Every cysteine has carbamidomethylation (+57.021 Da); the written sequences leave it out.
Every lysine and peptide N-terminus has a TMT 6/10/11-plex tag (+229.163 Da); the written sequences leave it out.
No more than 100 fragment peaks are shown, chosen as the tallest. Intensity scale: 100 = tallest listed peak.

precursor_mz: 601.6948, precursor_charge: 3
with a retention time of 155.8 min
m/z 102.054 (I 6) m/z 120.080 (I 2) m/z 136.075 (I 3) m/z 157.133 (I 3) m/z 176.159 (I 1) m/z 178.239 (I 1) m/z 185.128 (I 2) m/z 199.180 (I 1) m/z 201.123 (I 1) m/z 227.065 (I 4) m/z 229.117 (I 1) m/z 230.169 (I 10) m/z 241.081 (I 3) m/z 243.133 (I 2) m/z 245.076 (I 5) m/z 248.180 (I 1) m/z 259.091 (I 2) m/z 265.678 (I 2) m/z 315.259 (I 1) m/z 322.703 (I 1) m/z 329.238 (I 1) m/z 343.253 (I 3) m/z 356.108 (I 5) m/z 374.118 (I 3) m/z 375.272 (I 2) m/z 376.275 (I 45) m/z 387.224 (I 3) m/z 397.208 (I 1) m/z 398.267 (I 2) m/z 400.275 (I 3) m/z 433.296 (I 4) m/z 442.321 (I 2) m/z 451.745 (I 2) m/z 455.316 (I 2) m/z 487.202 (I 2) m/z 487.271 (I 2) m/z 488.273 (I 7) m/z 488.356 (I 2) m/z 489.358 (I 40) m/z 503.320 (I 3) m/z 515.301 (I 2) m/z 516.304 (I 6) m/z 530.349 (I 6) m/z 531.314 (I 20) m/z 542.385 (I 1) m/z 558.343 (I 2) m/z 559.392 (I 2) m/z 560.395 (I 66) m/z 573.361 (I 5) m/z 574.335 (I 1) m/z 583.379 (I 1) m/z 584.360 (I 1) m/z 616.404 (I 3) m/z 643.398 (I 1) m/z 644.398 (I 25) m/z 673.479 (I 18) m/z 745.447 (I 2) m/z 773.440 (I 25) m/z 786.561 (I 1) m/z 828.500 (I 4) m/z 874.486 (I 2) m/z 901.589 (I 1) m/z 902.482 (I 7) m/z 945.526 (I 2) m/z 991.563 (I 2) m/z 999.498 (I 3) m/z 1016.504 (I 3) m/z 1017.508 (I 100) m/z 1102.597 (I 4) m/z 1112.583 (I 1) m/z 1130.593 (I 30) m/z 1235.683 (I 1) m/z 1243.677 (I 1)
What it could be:
1. LGMLEEDLIALK (99%)
Formula: C76[13C]8H145N15[15N]2O23S | Calculated monoisotopic mass: 1802.0629 Da | Share of listed intensity explained: 84% | Bonds covered: 11 of 11 | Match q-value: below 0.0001 | Source protein: 3-hydroxyisobutyryl-CoA hydrolase (HIBCH, A0ABI7ZCK7) | Species: Felis catus | Observed mass: 1802.063 Da | Stretches of unproven order: none
Ions assigned:
Imm-E	102.054
int IA-CO	157.133
int IA	185.128
int DL-CO	201.123
int ED-H2O	227.065
int DL	229.117
tag ion	230.169
int EE-H2O	241.081
int LE	243.133
int ED	245.076
int EE	259.091
a1	315.259
b1	343.253
int EED-H2O	356.108
int EED	374.118
y1	376.275
b2	400.275
int LEED	487.202
y2	489.358
a3	503.320
b3	531.314
y3-H2O	542.385
y3	560.395
a4	616.404
b4	644.398
y4	673.479
a5	745.447
b5	773.440
y5	786.561
a6	874.486
y6	901.589
b6	902.482
b7-H2O	999.498
b7	1017.508
a8	1102.597
b8-H2O	1112.583
b8	1130.593
b9	1243.677

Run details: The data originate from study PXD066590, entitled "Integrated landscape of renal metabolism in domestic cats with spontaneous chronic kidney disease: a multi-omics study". The sample material stems from Felis catus. Experimental condition: material: kidney cortex. For digestion, trypsin was used. The instrument used was Orbitrap Fusion Lumos.